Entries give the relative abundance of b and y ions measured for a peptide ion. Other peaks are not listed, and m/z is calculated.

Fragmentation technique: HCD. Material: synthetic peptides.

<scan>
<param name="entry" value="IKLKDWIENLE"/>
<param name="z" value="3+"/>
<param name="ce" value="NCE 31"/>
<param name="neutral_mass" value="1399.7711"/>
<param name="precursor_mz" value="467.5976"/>
<mz>148.060 242.186 261.145 355.270 392.739 449.281 483.365 513.803 570.824 598.392 627.366 784.472 897.556 1026.598 1140.641</mz>
<int>1.000 0.175 0.106 0.053 0.025 0.076 0.023 0.072 0.206 0.029 0.011 0.121 0.093 0.074 0.110</int>
<label>"y1+" "b2+" "y2+" "b3+" "b6++" "b7++" "b4+" "b8++" "b9++" "b5+" "b10++" "b6+" "b7+" "b8+" "b9+"</label>
</scan>

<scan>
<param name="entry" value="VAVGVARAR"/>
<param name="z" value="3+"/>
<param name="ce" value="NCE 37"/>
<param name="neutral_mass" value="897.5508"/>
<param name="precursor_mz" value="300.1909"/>
<mz>171.113 175.119 237.151 246.156 286.685 315.196 327.208 364.730 400.248 473.294 572.363 629.384</mz>
<int>0.515 1.000 0.033 0.224 0.105 0.338 0.048 0.407 0.183 0.563 0.192 0.406</int>
<label>"b2+" "y1+" "y4++" "y2+" "y5++" "y6++" "b7++" "y7++" "y8++" "y4+" "y5+" "y6+"</label>
</scan>

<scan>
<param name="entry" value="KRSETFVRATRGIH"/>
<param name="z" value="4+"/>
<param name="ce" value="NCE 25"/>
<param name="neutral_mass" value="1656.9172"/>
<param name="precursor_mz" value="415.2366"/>
<mz>156.077 251.143 285.203 301.666 326.182 327.688 352.874 375.201 386.556 444.921 455.272 458.581 463.928 501.278 501.623 510.615 528.807 579.331 687.368</mz>
<int>0.623 0.047 0.024 0.047 0.046 0.025 0.056 0.068 1.000 0.097 0.224 0.262 0.188 0.289 0.617 0.225 0.257 0.204 0.065</int>
<label>"y1+" "b4++" "b2+" "b5++" "y3+" "y6++" "y9+++" "b6++" "y10+++" "b11+++" "y8++" "y12+++" "b12+++" "b4+" "b13+++" "y13+++" "y9++" "y10++" "y12++"</label>
</scan>

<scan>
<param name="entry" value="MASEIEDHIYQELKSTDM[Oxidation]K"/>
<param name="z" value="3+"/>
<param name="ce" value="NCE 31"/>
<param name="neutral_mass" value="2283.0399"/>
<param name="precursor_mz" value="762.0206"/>
<mz>147.113 203.085 290.117 294.148 409.175 419.159 419.721 457.190 510.223 532.244 597.255 629.803 686.345 725.350 754.874 812.388 838.434 876.909 913.372 933.451 967.477 995.957 997.972 1026.456 1041.488 1077.007 1095.535 1189.519 1258.598 1371.682 1446.621</mz>
<int>0.135 0.858 0.249 1.000 0.084 0.278 0.076 0.022 0.108 0.035 0.463 0.084 0.030 0.261 0.228 0.121 0.163 0.333 0.104 0.379 0.136 0.149 0.125 0.061 0.600 0.332 0.093 0.037 0.223 0.078 0.067</int>
<label>"y1+" "b2+" "b3+" "y2+" "y3+" "b4+" "y7++" "b8++" "y4+" "b5+" "y5+" "y10++" "y11++" "y6+" "y12++" "y13++" "y7+" "y14++" "b8+" "y15++" "y8+" "b17++" "y16++" "b9+" "y17++" "y18++" "y9+" "b10+" "y10+" "y11+" "b12+"</label>
</scan>

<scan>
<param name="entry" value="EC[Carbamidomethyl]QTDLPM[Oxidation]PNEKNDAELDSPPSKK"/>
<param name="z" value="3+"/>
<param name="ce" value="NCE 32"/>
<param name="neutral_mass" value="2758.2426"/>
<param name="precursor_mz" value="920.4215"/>
<mz>147.113 275.208 290.081 418.139 459.293 519.187 556.345 634.214 643.377 714.870 747.298 758.404 836.413 871.488 884.939 958.457 1000.531 1006.983 1063.525 1071.568 1121.039 1171.563 1186.595 1235.592 1300.638 1428.733 1768.871</mz>
<int>0.065 0.042 0.273 0.050 0.142 0.045 0.516 0.079 0.695 0.038 0.081 0.131 0.063 0.183 0.746 0.086 0.121 1.000 0.343 0.135 0.100 0.212 0.132 0.039 0.120 0.052 0.115</int>
<label>"y1+" "y2+" "b2+" "b3+" "y4+" "b4+" "y5+" "b5+" "y6+" "y13++" "b6+" "y7+" "y15++" "y8+" "y16++" "y17++" "y9+" "y18++" "y19++" "y10+" "y20++" "y21++" "y11+" "y22++" "y12+" "y13+" "y16+"</label>
</scan>

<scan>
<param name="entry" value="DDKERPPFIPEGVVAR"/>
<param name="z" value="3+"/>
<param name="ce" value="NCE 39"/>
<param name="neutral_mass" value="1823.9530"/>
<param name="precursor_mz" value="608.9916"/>
<mz>175.119 246.156 345.224 364.208 371.180 419.706 420.751 444.293 488.199 493.241 501.314 630.357 644.300 727.410 733.909 840.494 985.474 1098.558 1181.668</mz>
<int>0.259 0.031 0.085 0.156 0.060 0.021 0.037 0.027 0.022 0.059 0.514 0.316 0.071 1.000 0.023 0.087 0.214 0.031 0.023</int>
<label>"y1+" "y2+" "y3+" "y7++" "b6++" "b7++" "y8++" "y4+" "b4+" "b8++" "y5+" "y6+" "b5+" "y7+" "y13++" "y8+" "b8+" "b9+" "y11+"</label>
</scan>

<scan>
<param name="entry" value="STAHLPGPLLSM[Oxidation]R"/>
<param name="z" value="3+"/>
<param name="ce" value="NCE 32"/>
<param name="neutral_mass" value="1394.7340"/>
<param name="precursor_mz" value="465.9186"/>
<mz>175.119 189.087 205.097 255.637 261.639 304.164 322.154 332.674 366.707 381.201 397.183 409.186 437.743 443.744 510.267 522.270 604.334 607.320 635.354 664.341 732.407 761.394 789.429 874.478 886.482 999.566</mz>
<int>0.067 0.022 0.008 0.005 0.051 0.009 0.029 0.027 0.138 0.223 0.216 0.533 0.028 0.033 0.549 0.758 0.006 0.024 0.266 1.000 0.055 0.018 0.040 0.117 0.062 0.006</int>
<label>"y1+" "b2+" "y3++" "b5++" "y4++" "b6++" "y2+" "b7++" "y6++" "b8++" "b4+" "y3+" "b9++" "y8++" "b5+" "y4+" "y11++" "b6+" "y5+" "b7+" "y6+" "b8+" "y7+" "b9+" "y8+" "y9+"</label>
</scan>

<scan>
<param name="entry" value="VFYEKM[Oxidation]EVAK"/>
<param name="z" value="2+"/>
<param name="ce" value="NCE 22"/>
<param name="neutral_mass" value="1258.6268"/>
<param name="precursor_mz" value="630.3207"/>
<mz>147.113 218.150 247.144 317.218 361.199 410.207 425.721 446.261 472.215 507.252 521.749 539.250 557.268 580.786 593.296 667.345 721.391 814.380 850.434 943.423 1013.497 1042.491 1113.529 1160.566</mz>
<int>0.164 0.185 0.392 0.087 0.008 0.079 0.012 0.030 0.019 1.000 0.026 0.086 0.025 0.682 0.110 0.027 0.201 0.021 0.226 0.082 0.553 0.118 0.127 0.023</int>
<label>"y1+" "y2+" "b2+" "y3+" "y6++" "b3+" "y7++" "y4+" "b7++" "y8++" "b8++" "b4+" "b9++" "y9++" "y5+" "b5+" "y6+" "b6+" "y7+" "b7+" "y8+" "b8+" "b9+" "y9+"</label>
</scan>

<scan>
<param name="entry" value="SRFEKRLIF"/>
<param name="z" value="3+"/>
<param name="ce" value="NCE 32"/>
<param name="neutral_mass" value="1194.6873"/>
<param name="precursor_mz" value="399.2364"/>
<mz>166.086 244.140 279.170 391.209 402.727 459.269 476.784 515.811 520.251 548.355 648.346 676.450 805.493</mz>
<int>0.548 0.101 0.015 0.052 1.000 0.365 0.010 0.193 0.160 0.059 0.054 0.039 0.015</int>
<label>"y1+" "b2+" "y2+" "b3+" "b6++" "b7++" "y7++" "b8++" "b4+" "y4+" "b5+" "y5+" "y6+"</label>
</scan>

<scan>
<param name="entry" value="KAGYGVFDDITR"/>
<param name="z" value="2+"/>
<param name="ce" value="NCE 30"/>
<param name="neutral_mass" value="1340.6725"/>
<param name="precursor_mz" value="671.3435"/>
<mz>175.119 200.139 257.161 276.167 389.251 420.224 477.246 504.278 576.314 584.288 619.305 723.382 766.373 838.409 865.441 922.463 953.436 1066.520 1085.526 1142.548 1167.568 1213.585</mz>
<int>0.144 0.170 0.082 0.044 0.322 0.145 0.052 0.299 0.117 0.015 0.122 0.019 0.485 0.126 0.144 0.829 0.178 0.045 0.200 1.000 0.019 0.886</int>
<label>"y1+" "b2+" "b3+" "y2+" "y3+" "b4+" "b5+" "y4+" "b6+" "b11++" "y5+" "b7+" "y6+" "b8+" "y7+" "y8+" "b9+" "b10+" "y9+" "y10+" "b11+" "y11+"</label>
</scan>

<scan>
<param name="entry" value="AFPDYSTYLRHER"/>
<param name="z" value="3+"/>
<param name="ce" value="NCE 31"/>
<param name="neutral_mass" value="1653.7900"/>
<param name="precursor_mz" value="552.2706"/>
<mz>175.119 219.113 441.220 487.762 531.278 612.810 670.323 718.849</mz>
<int>0.085 0.044 0.008 0.036 0.068 0.435 0.431 1.000</int>
<label>"y1+" "b2+" "y3+" "y7++" "y8++" "y9++" "y10++" "y11++"</label>
</scan>

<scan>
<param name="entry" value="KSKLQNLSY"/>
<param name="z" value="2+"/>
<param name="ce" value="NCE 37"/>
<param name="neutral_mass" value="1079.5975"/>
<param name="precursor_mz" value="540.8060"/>
<mz>182.081 216.134 269.113 293.190 344.229 350.211 382.197 406.753 433.243 457.313 496.240 585.372 624.299 699.415 737.383 812.499 865.478 899.531 952.510</mz>
<int>1.000 0.155 0.804 0.012 0.103 0.045 0.017 0.057 0.052 0.078 0.008 0.136 0.015 0.251 0.014 0.153 0.026 0.065 0.042</int>
<label>"y1+" "b2+" "y2+" "b5++" "b3+" "b6++" "y3+" "b7++" "y7++" "b4+" "y4+" "b5+" "y5+" "b6+" "y6+" "b7+" "y7+" "b8+" "y8+"</label>
</scan>